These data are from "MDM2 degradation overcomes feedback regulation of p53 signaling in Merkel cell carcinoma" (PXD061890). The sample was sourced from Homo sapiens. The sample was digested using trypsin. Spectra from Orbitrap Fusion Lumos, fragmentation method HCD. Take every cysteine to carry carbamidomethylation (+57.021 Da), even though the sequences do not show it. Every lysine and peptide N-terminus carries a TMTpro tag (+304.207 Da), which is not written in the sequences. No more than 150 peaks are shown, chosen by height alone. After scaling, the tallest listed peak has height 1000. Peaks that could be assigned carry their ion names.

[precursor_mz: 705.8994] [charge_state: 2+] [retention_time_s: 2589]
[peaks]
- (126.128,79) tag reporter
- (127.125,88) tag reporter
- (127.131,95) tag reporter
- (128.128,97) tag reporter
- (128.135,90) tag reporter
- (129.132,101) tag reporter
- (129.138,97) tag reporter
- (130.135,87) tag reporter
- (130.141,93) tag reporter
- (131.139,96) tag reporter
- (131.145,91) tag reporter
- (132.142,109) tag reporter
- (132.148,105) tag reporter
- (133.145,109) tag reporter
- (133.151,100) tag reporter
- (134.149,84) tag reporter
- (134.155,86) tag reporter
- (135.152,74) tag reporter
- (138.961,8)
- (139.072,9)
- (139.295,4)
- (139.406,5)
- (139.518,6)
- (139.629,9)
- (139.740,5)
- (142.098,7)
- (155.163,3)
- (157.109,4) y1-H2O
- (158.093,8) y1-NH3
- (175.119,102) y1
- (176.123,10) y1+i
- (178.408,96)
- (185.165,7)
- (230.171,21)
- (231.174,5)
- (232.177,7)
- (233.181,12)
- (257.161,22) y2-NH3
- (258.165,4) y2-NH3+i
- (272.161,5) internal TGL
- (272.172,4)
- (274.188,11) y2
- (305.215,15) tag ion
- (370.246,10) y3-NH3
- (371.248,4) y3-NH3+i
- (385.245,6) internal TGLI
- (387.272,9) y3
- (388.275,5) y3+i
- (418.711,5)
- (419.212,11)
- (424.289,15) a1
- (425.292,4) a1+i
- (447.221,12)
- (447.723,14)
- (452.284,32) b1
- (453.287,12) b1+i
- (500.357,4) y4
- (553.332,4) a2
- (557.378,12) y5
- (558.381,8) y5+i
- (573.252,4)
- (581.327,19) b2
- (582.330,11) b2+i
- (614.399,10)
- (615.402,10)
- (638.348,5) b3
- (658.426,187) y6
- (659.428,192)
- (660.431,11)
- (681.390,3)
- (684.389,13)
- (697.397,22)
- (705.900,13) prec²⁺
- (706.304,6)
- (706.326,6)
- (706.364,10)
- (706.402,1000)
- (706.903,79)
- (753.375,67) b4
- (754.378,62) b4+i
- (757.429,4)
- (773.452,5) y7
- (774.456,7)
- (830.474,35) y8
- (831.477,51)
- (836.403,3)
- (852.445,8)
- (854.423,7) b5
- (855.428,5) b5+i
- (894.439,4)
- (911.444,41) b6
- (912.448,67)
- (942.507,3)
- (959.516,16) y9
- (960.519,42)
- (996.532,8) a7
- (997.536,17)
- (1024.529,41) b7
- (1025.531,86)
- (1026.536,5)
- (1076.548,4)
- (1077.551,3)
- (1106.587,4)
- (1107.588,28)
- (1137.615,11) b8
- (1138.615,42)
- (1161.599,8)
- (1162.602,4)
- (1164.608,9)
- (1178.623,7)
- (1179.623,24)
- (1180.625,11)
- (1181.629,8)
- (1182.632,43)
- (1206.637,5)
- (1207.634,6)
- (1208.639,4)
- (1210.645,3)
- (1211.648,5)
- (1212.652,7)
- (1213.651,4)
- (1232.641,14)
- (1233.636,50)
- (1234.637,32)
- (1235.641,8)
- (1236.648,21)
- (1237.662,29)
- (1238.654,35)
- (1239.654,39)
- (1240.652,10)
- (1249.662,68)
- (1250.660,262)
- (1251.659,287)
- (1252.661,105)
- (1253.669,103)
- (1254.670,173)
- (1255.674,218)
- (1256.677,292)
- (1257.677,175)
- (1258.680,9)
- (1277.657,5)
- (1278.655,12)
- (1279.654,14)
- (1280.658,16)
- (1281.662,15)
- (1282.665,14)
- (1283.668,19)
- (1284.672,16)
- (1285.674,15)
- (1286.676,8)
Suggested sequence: FEGDTGLIVR (prob. 99%)
PTMs: only the fixed ones | Chemical formula: C57[13C]7H104N14[15N]2O19 | Share of listed intensity explained: 37% | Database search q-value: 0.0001 | Protein's organism: Homo sapiens | Observed mass: 1409.784 Da | Order taken from the database: none